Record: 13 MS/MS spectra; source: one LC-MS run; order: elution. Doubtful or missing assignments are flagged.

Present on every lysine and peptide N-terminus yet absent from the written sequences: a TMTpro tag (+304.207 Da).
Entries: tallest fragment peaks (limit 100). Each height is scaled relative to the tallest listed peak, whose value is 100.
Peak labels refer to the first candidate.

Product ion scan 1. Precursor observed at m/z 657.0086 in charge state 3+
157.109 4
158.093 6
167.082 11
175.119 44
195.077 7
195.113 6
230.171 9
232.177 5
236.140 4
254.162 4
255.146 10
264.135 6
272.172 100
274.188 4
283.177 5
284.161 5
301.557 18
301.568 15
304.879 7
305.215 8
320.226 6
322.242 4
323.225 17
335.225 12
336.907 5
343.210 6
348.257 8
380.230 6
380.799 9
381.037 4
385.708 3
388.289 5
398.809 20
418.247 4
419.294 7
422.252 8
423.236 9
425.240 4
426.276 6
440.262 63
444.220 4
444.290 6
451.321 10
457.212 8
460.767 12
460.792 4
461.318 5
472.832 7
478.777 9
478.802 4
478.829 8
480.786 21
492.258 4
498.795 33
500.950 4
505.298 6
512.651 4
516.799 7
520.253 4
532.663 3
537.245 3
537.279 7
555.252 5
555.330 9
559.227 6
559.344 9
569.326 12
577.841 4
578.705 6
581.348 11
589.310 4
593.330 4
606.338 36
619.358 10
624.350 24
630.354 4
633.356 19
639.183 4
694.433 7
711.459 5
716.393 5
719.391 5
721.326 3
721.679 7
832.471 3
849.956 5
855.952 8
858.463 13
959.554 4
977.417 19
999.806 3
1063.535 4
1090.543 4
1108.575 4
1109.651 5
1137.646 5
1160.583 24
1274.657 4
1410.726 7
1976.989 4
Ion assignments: [(175.119, "y1"), (343.210, "y3"), (440.262, "y4"), (461.318, "b1"), (711.459, "b3"), (505.298, "b7++"), (1137.646, "b8"), (569.326, "b8++"), (633.356, "b9++"), (157.109, "y1-H2O"), (158.093, "y1-NH3"), (422.252, "y4-H2O"), (423.236, "y4-NH3"), (255.146, "y5-H3PO4++"), (606.338, "y6-H3PO4"), (1063.535, "y11-H3PO4"), (1160.583, "y12-H3PO4"), (1410.726, "y14-H3PO4"), (581.348, "b2-NH3"), (694.433, "b3-NH3"), (716.393, "b11-H3PO4++"), (1109.651, "a8"), (624.350, "precursor-H3PO4+++"), (555.252, "internal PGSGQQ"), (305.215, "cleaved tag")]
Best match: RHLPGSGQQPS[Phospho]PPAR (98%)

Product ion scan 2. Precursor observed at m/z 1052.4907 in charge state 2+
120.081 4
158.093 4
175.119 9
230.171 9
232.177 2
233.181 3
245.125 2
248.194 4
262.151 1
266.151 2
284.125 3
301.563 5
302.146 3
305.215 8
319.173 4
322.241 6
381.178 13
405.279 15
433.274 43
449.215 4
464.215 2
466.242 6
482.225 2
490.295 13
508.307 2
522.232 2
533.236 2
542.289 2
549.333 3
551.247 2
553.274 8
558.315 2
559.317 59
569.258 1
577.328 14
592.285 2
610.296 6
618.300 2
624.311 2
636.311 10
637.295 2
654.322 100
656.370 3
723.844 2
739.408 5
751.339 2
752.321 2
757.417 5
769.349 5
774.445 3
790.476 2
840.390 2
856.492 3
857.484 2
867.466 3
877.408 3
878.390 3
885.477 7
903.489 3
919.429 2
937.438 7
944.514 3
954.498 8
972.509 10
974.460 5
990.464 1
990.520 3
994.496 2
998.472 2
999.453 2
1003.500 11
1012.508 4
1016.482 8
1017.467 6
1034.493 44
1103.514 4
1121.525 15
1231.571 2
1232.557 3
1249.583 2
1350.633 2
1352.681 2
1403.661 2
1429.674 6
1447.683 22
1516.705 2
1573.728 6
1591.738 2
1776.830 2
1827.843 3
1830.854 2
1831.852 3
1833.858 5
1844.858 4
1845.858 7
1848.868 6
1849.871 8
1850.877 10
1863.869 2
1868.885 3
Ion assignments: [(175.119, "y1"), (262.151, "y2"), (319.173, "y3"), (466.242, "y4"), (553.274, "y5"), (654.322, "y6"), (769.349, "y7"), (840.390, "y8"), (937.438, "y9"), (1034.493, "y10"), (1121.525, "y11"), (1249.583, "y12"), (1350.633, "y13"), (1447.683, "y14"), (433.274, "b1"), (490.295, "b2"), (158.093, "y1-NH3"), (245.125, "y2-NH3"), (302.146, "y3-NH3"), (449.215, "y4-NH3"), (636.311, "y6-H2O"), (637.295, "y6-NH3"), (751.339, "y7-H2O"), (752.321, "y7-NH3"), (919.429, "y9-H2O"), (1016.482, "y10-H2O"), (1017.467, "y10-NH3"), (1103.514, "y11-H2O"), (1231.571, "y12-H2O"), (1232.557, "y12-NH3"), (1429.674, "y14-H2O"), (1516.705, "y15-H3PO4"), (1573.728, "y16-H3PO4"), (559.317, "b3-H3PO4"), (656.370, "b4-H3PO4"), (757.417, "b5-H3PO4"), (885.477, "b6-H3PO4"), (972.509, "b7-H3PO4"), (1352.681, "b11-H3PO4"), (405.279, "a1"), (1003.500, "precursor-H3PO4++"), (266.151, "internal PPA"), (284.125, "internal PAD"), (381.178, "internal PPAD"), (482.225, "internal PPADT"), (569.258, "internal PPADTS"), (120.081, "imm. F"), (305.215, "cleaved tag")]
Best match: QGS[Phospho]PTQSPPADTSFGSR (98%)

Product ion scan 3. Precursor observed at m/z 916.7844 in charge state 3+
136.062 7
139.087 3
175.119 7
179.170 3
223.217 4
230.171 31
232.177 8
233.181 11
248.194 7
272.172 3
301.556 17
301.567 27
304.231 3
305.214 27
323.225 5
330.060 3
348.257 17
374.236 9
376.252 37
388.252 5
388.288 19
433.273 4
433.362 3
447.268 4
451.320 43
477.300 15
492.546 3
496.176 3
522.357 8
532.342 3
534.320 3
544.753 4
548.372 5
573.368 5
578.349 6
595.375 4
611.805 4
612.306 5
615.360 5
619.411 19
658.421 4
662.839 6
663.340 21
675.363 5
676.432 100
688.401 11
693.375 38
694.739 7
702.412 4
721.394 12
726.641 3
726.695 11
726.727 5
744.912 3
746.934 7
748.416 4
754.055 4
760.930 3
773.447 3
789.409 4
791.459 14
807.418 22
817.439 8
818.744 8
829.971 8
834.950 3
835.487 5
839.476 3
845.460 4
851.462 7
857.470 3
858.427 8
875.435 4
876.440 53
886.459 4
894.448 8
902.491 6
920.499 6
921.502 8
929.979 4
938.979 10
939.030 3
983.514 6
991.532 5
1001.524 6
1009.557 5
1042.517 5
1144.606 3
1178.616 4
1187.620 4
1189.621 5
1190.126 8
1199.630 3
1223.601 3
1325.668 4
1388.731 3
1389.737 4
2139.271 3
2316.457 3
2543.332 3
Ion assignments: [(451.320, "y1"), (522.357, "y2"), (619.411, "y3"), (676.432, "y4"), (791.459, "y5"), (920.499, "y6"), (991.532, "y7"), (376.252, "b1"), (477.300, "b2"), (578.349, "b3"), (693.375, "b4"), (807.418, "b5"), (894.448, "b6"), (658.421, "y4-H2O"), (773.447, "y5-H2O"), (902.491, "y6-H2O"), (746.934, "y9-H3PO4++"), (675.363, "b4-H2O"), (789.409, "b5-H2O"), (876.440, "b6-H2O"), (348.257, "a1"), (748.416, "internal KAED"), (305.214, "cleaved tag")]
Best match: ATTDNSPS[Phospho]S[Phospho]KAEDGPAK (60%); ATTDNS[Phospho]PSS[Phospho]KAEDGPAK (30%)

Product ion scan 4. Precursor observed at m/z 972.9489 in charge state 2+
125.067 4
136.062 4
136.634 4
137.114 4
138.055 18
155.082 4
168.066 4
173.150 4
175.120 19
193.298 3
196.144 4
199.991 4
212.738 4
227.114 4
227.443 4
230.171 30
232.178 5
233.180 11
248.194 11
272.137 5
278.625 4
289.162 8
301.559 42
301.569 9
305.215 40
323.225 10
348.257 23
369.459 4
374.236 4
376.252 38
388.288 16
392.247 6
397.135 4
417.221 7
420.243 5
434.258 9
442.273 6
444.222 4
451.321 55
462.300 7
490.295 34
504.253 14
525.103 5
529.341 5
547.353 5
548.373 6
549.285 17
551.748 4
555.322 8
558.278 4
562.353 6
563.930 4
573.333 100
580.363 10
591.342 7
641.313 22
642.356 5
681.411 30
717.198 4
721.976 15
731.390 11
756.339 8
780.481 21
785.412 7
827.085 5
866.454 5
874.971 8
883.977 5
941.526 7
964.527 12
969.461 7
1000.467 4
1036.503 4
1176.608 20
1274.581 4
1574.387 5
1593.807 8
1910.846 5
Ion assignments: [(451.321, "y1"), (580.363, "y2"), (681.411, "y3"), (780.481, "y4"), (1274.581, "y8"), (376.252, "b1"), (490.295, "b2"), (562.353, "y2-H2O"), (964.527, "y6-H3PO4"), (1176.608, "y8-H3PO4"), (573.333, "b3-H3PO4"), (785.412, "b5-H3PO4"), (348.257, "a1"), (462.300, "a2"), (305.215, "cleaved tag")]
Best match: ANT[Phospho]PDS[Phospho]DVTEK (99%)

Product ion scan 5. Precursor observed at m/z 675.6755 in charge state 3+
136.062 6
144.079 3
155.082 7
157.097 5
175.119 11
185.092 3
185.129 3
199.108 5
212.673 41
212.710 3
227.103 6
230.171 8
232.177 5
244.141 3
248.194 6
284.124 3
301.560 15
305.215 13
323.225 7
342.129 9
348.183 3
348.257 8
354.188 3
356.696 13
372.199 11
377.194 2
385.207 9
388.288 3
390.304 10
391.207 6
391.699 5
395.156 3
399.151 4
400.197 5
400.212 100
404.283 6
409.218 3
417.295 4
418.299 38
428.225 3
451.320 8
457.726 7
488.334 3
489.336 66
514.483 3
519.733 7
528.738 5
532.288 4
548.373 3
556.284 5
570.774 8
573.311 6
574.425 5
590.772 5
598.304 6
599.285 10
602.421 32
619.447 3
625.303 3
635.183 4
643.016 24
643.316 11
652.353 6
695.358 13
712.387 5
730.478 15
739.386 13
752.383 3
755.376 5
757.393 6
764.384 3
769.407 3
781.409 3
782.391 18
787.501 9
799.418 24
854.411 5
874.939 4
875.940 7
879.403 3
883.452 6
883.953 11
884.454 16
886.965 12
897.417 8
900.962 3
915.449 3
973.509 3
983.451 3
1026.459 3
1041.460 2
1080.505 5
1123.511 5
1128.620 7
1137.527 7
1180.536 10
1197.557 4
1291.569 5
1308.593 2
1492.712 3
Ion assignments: [(175.119, "y1"), (418.299, "b1"), (489.336, "b2"), (602.421, "b3"), (730.478, "b4"), (787.501, "b5"), (1128.620, "b8"), (244.141, "y2-H3PO4"), (372.199, "y3-H3PO4"), (712.387, "y6-H3PO4"), (356.696, "y6-H3PO4++"), (799.418, "y7-H3PO4"), (400.212, "y7-H3PO4++"), (457.726, "y8-H3PO4++"), (570.774, "y10-H3PO4++"), (1197.557, "y11-H3PO4"), (599.285, "y11-H3PO4++"), (755.376, "y14-H3PO4++"), (390.304, "a1"), (574.425, "a3"), (643.016, "precursor-H3PO4+++"), (155.082, "internal GP"), (157.097, "internal SP-CO"), (185.092, "internal SP"), (185.129, "internal AI"), (199.108, "internal PE-CO"), (227.103, "internal PE"), (284.124, "internal GPE"), (342.129, "internal PED"), (399.151, "internal GPED"), (428.225, "internal SPSR"), (305.215, "cleaved tag")]
Best match: LAIQGPEDSPSRQS[Phospho]R (85%); LAIQGPEDSPS[Phospho]RQSR (10%)

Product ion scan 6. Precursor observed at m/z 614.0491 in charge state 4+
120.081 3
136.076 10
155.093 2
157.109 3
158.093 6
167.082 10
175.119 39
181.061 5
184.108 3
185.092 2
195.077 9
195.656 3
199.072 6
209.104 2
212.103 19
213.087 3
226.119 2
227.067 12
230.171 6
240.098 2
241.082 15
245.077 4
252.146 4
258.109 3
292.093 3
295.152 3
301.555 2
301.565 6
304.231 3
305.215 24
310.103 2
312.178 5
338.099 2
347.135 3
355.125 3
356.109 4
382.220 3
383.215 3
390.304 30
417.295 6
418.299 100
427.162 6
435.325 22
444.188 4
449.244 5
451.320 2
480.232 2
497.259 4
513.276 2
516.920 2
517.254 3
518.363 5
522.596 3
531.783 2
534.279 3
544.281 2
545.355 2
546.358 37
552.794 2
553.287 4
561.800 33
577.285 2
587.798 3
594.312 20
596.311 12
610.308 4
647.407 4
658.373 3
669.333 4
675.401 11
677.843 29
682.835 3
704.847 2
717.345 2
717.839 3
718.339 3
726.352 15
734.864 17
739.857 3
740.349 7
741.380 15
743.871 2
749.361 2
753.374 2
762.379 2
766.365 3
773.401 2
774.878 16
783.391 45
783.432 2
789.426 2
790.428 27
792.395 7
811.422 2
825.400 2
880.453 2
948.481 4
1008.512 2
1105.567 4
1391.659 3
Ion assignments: [(175.119, "y1"), (312.178, "y2"), (383.215, "y3"), (497.259, "y4"), (594.312, "y5"), (741.380, "y6"), (449.244, "y7++"), (513.276, "y8++"), (561.800, "y9++"), (418.299, "b1"), (546.358, "b2"), (675.401, "b3"), (790.428, "b4"), (157.109, "y1-H2O"), (158.093, "y1-NH3"), (295.152, "y2-NH3"), (480.232, "y4-NH3"), (577.285, "y5-NH3"), (880.453, "y7-NH3"), (1008.512, "y8-NH3"), (1105.567, "y9-NH3"), (553.287, "y9-NH3++"), (596.311, "y10-H3PO4++"), (677.843, "y11-H3PO4++"), (734.864, "y12-H3PO4++"), (783.391, "y13-H3PO4++"), (658.373, "b3-NH3"), (773.401, "b4-NH3"), (390.304, "a1"), (518.363, "a2"), (647.407, "a3"), (184.108, "internal PN-CO"), (185.092, "internal DP-CO"), (209.104, "internal AH"), (212.103, "internal PN"), (213.087, "internal DP"), (226.119, "internal PQ"), (227.067, "internal ED-H2O"), (240.098, "internal QE-H2O"), (245.077, "internal ED"), (258.109, "internal QE"), (382.220, "internal PQR"), (120.081, "imm. F"), (136.076, "imm. Y"), (305.215, "cleaved tag")]
Best match: LQEDPNYS[Phospho]PQRFPNAHR (99%)

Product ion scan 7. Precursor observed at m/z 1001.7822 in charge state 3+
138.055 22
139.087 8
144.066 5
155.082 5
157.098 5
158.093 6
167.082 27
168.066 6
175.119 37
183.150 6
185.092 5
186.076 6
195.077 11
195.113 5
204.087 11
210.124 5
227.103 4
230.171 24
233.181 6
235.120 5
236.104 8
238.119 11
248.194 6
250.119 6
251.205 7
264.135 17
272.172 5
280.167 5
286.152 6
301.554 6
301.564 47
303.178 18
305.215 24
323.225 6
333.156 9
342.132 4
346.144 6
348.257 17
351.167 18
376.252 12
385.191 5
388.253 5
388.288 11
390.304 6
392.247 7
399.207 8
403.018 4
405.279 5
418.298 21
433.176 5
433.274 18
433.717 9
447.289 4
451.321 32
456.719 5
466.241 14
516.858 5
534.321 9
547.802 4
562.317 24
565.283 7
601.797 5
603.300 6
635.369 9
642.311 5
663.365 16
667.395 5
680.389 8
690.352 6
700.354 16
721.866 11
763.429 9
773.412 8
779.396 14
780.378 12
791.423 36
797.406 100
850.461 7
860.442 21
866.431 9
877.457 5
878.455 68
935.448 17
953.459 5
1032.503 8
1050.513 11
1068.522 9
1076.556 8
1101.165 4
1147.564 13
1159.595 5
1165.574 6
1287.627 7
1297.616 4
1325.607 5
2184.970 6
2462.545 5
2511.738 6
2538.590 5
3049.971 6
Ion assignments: [(175.119, "y1"), (303.178, "y2"), (466.241, "y3"), (603.300, "y4"), (700.354, "y5"), (797.406, "y6"), (399.207, "y6++"), (433.274, "b1"), (562.317, "b2"), (663.365, "b3"), (791.423, "b4"), (878.455, "b5"), (1076.556, "b7"), (158.093, "y1-NH3"), (286.152, "y2-NH3"), (780.378, "y6-NH3"), (866.431, "y7-H3PO4"), (433.717, "y7-H3PO4++"), (953.459, "y8-H3PO4"), (1050.513, "y9-H3PO4"), (1147.564, "y10-H3PO4"), (773.412, "b4-H2O"), (860.442, "b5-H2O"), (1159.595, "b8-CH4SO"), (405.279, "a1"), (534.321, "a2"), (635.369, "a3"), (763.429, "a4"), (850.461, "a5"), (157.098, "internal SP-CO"), (167.082, "internal SP-H2O"), (185.092, "internal SP"), (195.113, "internal PP"), (235.120, "internal PH"), (346.144, "internal PTM[Oxidation]"), (433.176, "internal SPTM[Oxidation]"), (305.215, "cleaved tag")]
Best match: QETQSPTM[Oxidation]SPLAS[Phospho]PPSS[Phospho]PPHYQR (75%); QETQSPTM[Oxidation]S[Phospho]PLASPPSS[Phospho]PPHYQR (20%)

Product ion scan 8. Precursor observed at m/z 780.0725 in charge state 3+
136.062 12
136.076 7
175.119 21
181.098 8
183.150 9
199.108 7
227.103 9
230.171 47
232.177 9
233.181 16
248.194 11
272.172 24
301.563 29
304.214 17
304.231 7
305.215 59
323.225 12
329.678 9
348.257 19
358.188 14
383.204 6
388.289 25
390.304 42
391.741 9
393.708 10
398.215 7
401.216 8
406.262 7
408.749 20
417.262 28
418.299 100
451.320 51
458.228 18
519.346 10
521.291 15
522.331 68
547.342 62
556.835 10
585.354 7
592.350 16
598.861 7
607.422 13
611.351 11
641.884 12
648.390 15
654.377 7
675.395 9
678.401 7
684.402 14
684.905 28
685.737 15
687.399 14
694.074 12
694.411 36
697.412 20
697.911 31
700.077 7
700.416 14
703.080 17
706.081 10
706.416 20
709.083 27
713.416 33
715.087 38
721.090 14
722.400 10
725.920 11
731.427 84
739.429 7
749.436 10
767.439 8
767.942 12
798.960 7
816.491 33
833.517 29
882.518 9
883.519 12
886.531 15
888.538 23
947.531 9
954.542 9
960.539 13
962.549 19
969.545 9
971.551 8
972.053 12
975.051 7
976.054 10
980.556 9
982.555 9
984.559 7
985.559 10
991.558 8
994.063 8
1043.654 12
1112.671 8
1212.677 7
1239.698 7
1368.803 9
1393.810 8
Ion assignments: [(451.320, "y1"), (607.422, "y2"), (304.214, "y2++"), (833.517, "y4"), (417.262, "y4++"), (1043.654, "y6"), (522.331, "y6++"), (418.299, "b1"), (547.342, "b2"), (648.390, "b3"), (816.491, "y4-NH3"), (408.749, "y4-NH3++"), (1112.671, "y7-H3PO4"), (706.416, "y10-H3PO4++"), (731.427, "b4-H3PO4"), (390.304, "a1"), (519.346, "a2"), (383.204, "internal PER"), (305.215, "cleaved tag")]
Best match: LETT[Phospho]PTTS[Phospho]PLPERK (55%); LETTPTT[Phospho]S[Phospho]PLPERK (30%)

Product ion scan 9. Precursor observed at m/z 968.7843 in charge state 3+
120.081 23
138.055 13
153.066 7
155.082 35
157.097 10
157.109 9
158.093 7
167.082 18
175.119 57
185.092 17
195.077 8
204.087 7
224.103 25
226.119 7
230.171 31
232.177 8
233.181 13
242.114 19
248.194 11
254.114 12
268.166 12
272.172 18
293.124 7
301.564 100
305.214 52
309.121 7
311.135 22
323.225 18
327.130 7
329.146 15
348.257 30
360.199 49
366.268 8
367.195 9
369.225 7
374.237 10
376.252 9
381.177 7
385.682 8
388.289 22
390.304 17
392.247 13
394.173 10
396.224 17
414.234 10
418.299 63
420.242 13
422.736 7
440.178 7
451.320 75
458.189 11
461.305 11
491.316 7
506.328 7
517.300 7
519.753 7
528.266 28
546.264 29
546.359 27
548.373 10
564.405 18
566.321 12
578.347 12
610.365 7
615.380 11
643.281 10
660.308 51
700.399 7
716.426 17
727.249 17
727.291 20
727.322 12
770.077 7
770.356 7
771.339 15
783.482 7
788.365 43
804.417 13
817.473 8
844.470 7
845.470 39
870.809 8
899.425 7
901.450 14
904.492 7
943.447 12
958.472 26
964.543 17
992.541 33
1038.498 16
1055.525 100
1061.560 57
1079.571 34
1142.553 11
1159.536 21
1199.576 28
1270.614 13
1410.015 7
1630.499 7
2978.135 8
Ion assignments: [(175.119, "y1"), (360.199, "y3"), (546.264, "y5"), (660.308, "y6"), (788.365, "y7"), (901.450, "y8"), (958.472, "y9"), (1055.525, "y10"), (528.266, "y10++"), (1142.553, "y11"), (1199.576, "y12"), (1270.614, "y13"), (418.299, "b1"), (546.359, "b2"), (943.447, "b5"), (157.109, "y1-H2O"), (158.093, "y1-NH3"), (643.281, "y6-NH3"), (770.356, "y7-H2O"), (771.339, "y7-NH3"), (385.682, "y7-H2O++"), (1038.498, "y10-NH3"), (519.753, "y10-NH3++"), (615.380, "b3-H3PO4"), (716.426, "b4-H3PO4"), (845.470, "b5-H3PO4"), (992.541, "b6-H3PO4"), (1079.571, "b7-H3PO4"), (1159.536, "b7-H2O"), (390.304, "a1"), (155.082, "internal PG"), (157.097, "internal SP-CO"), (167.082, "internal SP-H2O"), (185.092, "internal SP"), (224.103, "internal PSG-H2O"), (242.114, "internal PSG"), (268.166, "internal PGL"), (329.146, "internal SPSG"), (396.224, "internal PGLQ"), (458.189, "internal PSGSE"), (120.081, "imm. F"), (305.214, "cleaved tag")]
Best match: LQS[Phospho]TEFSPSGSEAGSPGLQNGEGQR (75%); LQST[Phospho]EFSPSGSEAGSPGLQNGEGQR (20%)

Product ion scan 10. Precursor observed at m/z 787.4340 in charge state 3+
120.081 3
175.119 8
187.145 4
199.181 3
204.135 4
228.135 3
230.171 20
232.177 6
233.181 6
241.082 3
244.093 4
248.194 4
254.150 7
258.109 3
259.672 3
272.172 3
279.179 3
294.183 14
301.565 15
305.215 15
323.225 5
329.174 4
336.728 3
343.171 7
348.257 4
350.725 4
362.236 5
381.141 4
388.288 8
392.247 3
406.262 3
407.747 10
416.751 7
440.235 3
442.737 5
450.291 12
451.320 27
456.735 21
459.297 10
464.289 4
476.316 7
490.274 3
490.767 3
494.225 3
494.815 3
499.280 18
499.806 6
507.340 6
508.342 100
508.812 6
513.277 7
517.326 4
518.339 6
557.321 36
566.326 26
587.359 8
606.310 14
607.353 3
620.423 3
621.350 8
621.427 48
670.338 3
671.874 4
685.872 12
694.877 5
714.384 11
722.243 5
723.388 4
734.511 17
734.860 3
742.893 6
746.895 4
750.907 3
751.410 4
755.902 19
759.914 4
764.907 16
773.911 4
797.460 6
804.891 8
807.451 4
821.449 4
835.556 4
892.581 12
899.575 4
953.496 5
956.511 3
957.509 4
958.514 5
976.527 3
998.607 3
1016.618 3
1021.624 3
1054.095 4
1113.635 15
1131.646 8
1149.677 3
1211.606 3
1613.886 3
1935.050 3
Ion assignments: [(451.320, "y1"), (508.342, "y2"), (621.427, "y3"), (734.511, "y4"), (835.556, "y5"), (892.581, "y6"), (1021.624, "y7"), (1149.677, "y8"), (362.236, "b1"), (518.339, "b2"), (259.672, "b2++"), (343.171, "b3++"), (456.735, "b5++"), (513.277, "b6++"), (1211.606, "b8"), (606.310, "b8++"), (670.338, "b9++"), (734.860, "b10++"), (587.359, "b3-H3PO4"), (294.183, "b3-H3PO4++"), (350.725, "b4-H3PO4++"), (407.747, "b5-H3PO4++"), (464.289, "b6-H3PO4++"), (998.607, "b7-H3PO4"), (499.806, "b7-H3PO4++"), (1113.635, "b8-H3PO4"), (557.321, "b8-H3PO4++"), (621.350, "b9-H3PO4++"), (685.872, "b10-H3PO4++"), (714.384, "b11-H3PO4++"), (764.907, "b12-H3PO4++"), (804.891, "b12-H2O++"), (821.449, "b13-H3PO4++"), (228.135, "internal LN"), (244.093, "internal DQ"), (258.109, "internal QE"), (305.215, "cleaved tag")]
Best match: GRS[Phospho]LNIADQEGTLLGK (99%)

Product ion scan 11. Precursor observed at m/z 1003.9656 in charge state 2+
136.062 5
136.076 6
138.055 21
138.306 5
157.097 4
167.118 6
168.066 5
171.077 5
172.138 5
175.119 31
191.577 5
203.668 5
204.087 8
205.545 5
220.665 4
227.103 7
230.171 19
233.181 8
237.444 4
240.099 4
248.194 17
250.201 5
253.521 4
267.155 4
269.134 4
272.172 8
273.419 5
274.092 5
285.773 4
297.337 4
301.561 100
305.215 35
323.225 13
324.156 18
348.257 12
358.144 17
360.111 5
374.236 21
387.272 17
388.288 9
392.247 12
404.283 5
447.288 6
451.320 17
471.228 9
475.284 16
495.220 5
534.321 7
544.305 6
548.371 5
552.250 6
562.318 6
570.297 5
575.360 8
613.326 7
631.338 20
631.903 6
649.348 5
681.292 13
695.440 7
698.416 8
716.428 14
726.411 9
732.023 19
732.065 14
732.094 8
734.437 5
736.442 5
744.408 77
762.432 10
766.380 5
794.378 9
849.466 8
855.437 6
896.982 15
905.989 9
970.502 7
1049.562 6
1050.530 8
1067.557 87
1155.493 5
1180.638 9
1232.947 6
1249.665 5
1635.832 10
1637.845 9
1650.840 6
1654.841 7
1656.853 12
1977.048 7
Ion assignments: [(175.119, "y1"), (387.272, "y3"), (744.408, "y6"), (970.502, "y8"), (1067.557, "y9"), (1180.638, "y10"), (392.247, "b1"), (855.437, "y7-H2O"), (1050.530, "y9-NH3"), (1249.665, "y11-H3PO4"), (475.284, "b2-H2O"), (562.318, "b3-H3PO4"), (324.156, "internal PPE"), (358.144, "internal EPM"), (471.228, "internal PMEI"), (552.250, "internal PPEPM"), (570.297, "internal PMEIV"), (681.292, "internal PPEPME"), (305.215, "cleaved tag")]
Best match: STS[Phospho]S[Phospho]LPPEPMEIVR (55%); ST[Phospho]SS[Phospho]LPPEPMEIVR (35%); S[Phospho]TSS[Phospho]LPPEPMEIVR (5%)

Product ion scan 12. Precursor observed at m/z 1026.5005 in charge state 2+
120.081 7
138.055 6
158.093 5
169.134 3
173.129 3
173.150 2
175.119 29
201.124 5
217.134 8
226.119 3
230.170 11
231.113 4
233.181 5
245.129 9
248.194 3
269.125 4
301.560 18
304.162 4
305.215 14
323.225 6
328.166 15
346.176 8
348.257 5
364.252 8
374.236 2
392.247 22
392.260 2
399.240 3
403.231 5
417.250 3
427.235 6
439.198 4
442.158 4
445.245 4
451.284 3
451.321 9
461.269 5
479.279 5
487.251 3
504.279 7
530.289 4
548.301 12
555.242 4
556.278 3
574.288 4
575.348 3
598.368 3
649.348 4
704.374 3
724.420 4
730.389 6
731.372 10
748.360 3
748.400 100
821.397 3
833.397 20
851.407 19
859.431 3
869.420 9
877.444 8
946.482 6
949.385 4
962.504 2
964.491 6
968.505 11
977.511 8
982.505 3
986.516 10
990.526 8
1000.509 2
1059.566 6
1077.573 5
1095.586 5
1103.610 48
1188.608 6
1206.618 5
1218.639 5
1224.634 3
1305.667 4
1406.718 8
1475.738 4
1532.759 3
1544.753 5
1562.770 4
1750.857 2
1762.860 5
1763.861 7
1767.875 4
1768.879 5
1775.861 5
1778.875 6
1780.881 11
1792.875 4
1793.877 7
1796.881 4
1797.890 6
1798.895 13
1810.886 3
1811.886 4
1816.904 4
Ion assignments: [(175.119, "y1"), (304.162, "y2"), (403.231, "y3"), (504.279, "y4"), (748.400, "y6"), (877.444, "y7"), (990.526, "y8"), (1103.610, "y9"), (1218.639, "y10"), (1305.667, "y11"), (1406.718, "y12"), (392.247, "b1"), (479.279, "b2"), (949.385, "b6"), (158.093, "y1-NH3"), (487.251, "y4-NH3"), (730.389, "y6-H2O"), (731.372, "y6-NH3"), (859.431, "y7-H2O"), (1475.738, "y13-H3PO4"), (1562.770, "y14-H3PO4"), (461.269, "b2-H2O"), (548.301, "b3-H3PO4"), (649.348, "b4-H3PO4"), (851.407, "b6-H3PO4"), (964.491, "b7-H3PO4"), (1077.573, "b8-H3PO4"), (1206.618, "b9-H3PO4"), (364.252, "a1"), (451.284, "a2"), (977.511, "precursor-H3PO4++"), (173.129, "internal TV-CO"), (201.124, "internal TV"), (217.134, "internal PF-CO"), (245.129, "internal PF"), (328.166, "internal PFT-H2O"), (346.176, "internal PFT"), (445.245, "internal PFTV"), (574.288, "internal PFTVE"), (120.081, "imm. F"), (305.215, "cleaved tag")]
Best match: SSS[Phospho]TSDILEPFTVER (95%)

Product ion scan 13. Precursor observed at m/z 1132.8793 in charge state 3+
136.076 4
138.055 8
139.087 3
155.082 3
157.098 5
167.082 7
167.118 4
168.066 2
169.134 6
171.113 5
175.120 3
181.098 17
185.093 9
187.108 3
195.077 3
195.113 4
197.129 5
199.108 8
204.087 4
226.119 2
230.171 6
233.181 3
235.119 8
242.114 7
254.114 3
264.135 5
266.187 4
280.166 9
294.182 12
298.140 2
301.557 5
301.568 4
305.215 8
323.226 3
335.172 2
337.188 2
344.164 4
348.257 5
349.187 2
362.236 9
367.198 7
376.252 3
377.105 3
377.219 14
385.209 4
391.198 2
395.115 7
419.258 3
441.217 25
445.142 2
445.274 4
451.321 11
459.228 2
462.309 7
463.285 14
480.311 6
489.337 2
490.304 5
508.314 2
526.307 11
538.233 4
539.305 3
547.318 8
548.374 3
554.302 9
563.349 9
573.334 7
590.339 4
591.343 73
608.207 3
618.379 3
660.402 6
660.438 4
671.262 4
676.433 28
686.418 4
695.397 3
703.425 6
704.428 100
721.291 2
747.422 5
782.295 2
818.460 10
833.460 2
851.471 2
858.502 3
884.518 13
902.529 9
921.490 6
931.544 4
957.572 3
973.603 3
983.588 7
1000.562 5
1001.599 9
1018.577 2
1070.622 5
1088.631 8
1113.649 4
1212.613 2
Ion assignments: [(175.120, "y1"), (539.305, "y5"), (695.397, "y7"), (921.490, "y9"), (1212.613, "y12"), (376.252, "b1"), (489.337, "b2"), (618.379, "b3"), (747.422, "b4"), (818.460, "b5"), (931.544, "b6"), (1018.577, "b7"), (1000.562, "b7-H2O"), (1113.649, "b8-H2O"), (348.257, "a1"), (305.215, "cleaved tag")]
Best match: ALEEALSIQAS[Phospho]PSS[Phospho]PPAAFGSPEGVGGHLR (35%); ALEEALSIQAS[Phospho]PS[Phospho]SPPAAFGSPEGVGGHLR (10%); ALEEALSIQASPS[Phospho]S[Phospho]PPAAFGSPEGVGGHLR (10%); ALEEALSIQAS[Phospho]PSSPPAAFGS[Phospho]PEGVGGHLR (5%)

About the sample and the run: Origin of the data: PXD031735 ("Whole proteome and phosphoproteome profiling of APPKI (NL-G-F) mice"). The origin of the sample is Mus musculus. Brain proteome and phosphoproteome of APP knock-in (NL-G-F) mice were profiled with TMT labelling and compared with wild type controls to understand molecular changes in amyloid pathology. Brains lysed, digested, labeled with 16 TMT tags and pooled; basic pH RP fractionation, 95% phosphopeptide enrichment and 5% whole proteome; nano-LC 2.5 h (proteome) or 4 h (phospho) gradient on Q Exactive HF. The sample: material: brain. Digestion of the proteins employed trypsin. Acquisition details: instrument Q Exactive HF, fragmentation HCD.